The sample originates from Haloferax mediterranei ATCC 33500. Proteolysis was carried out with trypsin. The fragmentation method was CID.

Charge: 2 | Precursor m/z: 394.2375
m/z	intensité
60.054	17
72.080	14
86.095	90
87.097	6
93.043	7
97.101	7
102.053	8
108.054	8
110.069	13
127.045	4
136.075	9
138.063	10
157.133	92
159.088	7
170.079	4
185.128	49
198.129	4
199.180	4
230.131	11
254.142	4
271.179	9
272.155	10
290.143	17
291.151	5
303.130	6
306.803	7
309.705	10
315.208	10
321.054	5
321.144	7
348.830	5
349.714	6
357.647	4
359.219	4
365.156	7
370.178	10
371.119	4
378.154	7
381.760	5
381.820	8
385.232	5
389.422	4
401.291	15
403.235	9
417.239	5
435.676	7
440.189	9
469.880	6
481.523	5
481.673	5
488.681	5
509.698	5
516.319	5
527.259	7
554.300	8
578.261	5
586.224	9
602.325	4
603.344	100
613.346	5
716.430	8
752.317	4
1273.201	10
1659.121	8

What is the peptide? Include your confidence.
ALSDLLR (confidence 0.95)

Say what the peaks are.
immonium L/I 86.095
a_2+ 157.133
b_2+ 185.128
y_2-NH3+ 271.179
b_3+ 272.155
y_6-H2O++ 349.714
p-H2O++ 385.232
y_3+ 401.291
y_4+ 516.319
y_5+ 603.344
b_6+ 613.346
y_6+ 716.430

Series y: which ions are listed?
y3, y4, y5 and y6.